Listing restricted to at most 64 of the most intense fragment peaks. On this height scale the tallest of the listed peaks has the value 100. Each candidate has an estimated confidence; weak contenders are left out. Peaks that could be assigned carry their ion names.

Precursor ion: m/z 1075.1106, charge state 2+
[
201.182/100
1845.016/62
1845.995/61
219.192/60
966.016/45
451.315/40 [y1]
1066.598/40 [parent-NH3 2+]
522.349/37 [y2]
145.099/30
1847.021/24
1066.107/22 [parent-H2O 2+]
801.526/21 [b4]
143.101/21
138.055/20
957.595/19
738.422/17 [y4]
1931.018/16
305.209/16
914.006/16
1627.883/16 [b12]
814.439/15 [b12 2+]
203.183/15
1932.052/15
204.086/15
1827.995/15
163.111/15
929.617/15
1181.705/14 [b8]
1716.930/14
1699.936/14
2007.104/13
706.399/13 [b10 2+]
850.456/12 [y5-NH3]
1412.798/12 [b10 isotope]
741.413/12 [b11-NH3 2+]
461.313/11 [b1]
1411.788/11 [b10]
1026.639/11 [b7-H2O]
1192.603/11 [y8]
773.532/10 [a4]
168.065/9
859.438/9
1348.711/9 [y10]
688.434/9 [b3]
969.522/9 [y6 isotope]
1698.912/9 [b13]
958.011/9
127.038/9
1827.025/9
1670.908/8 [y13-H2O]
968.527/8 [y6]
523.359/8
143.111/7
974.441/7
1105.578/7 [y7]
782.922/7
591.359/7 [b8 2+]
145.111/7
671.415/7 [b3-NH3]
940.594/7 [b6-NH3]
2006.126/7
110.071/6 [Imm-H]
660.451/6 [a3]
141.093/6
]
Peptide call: [iTRAQ8plex]-RNLIGVSHTESEAK[iTRAQ8plex] [firm, 99%]
Mods: an iTRAQ 8-plex tag on the N-terminus and an iTRAQ 8-plex tag on K14; Chemical formula: C78[13C]14H157N27[15N]2O29; Monoisotopic mass: 2148.2112 Da; Share of listed intensity explained: 37%; Cleavages seen: 9 of 13; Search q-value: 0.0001; Taxon: Penaeus vannamei

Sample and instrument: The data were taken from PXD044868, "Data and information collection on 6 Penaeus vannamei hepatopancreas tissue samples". Sample from Penaeus vannamei. Recorded for this sample: material: hepatopancreas; treatment: white spot syndrome virus infection; time: 12 h post infection. Cleaved with trypsin. Note that the instrument was Q Exactive HF.